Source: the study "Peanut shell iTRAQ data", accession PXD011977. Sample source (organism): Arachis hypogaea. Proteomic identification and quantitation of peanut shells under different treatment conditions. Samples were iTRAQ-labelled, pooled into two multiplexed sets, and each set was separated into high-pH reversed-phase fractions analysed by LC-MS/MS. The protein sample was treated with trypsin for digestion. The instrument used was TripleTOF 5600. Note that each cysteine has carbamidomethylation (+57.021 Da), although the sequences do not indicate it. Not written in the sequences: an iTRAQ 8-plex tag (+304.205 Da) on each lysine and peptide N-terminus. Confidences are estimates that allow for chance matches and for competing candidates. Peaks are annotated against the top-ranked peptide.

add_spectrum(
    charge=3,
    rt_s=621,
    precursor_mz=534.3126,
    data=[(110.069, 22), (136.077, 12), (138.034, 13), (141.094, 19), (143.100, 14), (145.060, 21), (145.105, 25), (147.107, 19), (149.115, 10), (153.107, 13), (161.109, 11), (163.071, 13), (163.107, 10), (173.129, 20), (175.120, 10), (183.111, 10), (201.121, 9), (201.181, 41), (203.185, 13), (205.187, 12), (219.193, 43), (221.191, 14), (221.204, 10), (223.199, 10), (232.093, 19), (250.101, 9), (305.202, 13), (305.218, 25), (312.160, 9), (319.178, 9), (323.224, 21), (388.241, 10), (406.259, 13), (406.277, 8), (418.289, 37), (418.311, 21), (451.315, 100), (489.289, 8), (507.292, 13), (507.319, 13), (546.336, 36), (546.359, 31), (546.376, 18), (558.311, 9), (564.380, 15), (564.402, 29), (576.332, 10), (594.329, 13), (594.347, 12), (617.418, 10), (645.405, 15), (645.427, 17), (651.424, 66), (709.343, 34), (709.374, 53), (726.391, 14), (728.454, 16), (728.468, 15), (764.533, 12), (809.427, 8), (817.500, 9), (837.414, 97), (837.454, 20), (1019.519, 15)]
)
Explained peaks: 451.32 -> y1, 837.41 -> b5, 651.42 -> y3, 709.37 -> b4, 564.40 -> y2, 1019.52 -> b7-H2O, 406.26 -> b1, 764.53 -> y4, 594.35 -> b3, 576.33 -> b3-H2O, 489.29 -> b2-H2O, 809.43 -> a5
Call: TTSDQISIK
Reliability: 0.99
Intensity explained: 33%
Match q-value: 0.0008
Residues whose order the peaks leave open: T2-S3